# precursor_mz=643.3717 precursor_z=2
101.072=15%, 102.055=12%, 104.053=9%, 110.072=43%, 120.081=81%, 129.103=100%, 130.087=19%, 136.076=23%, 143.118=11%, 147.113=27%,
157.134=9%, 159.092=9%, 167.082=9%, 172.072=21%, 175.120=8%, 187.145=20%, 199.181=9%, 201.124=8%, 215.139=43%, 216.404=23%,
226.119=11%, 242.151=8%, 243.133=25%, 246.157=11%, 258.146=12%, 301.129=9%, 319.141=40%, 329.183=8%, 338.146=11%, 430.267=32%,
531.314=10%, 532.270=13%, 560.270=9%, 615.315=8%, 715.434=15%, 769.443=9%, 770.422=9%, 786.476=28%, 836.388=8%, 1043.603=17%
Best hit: LESGLAALTPSVK
Match confidence: almost certain, 99%
PTMs: none; Molecular formula: C57H100N14O19; Theoretical neutral mass: 1284.7289 Da; Explained intensity: 46%; Bond coverage: 6 of 12; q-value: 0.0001; Protein match: Rho guanine nucleotide exchange factor 40 (Arhgef40, Q3UPH7); Protein's organism: Mus musculus; Neutral mass: 1284.729 Da; Residues the ladder does not order: L1-E2, S3-L5, A7-L8, P10-V12
Ions assigned: 147.113 (y1); 430.267 (y4); 531.314 (y5); 715.434 (y7); 786.476 (y8); 1043.603 (y11); 243.133 (b2); 129.103 (y1-H2O); 130.087 (y1-NH3); 769.443 (y8-NH3); 215.139 (a2); 242.151 (int(GLA)); 258.146 (int(SGL)); 329.183 (int(SGLA)); 102.055 (immonium E)

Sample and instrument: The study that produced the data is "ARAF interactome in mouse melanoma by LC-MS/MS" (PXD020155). Sample species: Mus musculus. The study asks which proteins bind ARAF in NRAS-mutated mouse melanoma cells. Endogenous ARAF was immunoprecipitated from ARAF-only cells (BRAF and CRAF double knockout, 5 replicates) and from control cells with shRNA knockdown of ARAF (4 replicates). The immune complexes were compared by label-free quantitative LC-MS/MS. The sample: strain: NRAS-mutated mouse melanoma cells; material: cultured melanoma cells; medium: HAM F-12 with 10% fetal bovine serum; extract: anti-ARAF immunoprecipitation, on-bead tryptic digest. The peptides result from digestion with trypsin. Instrument: Q Exactive HF-X, HCD.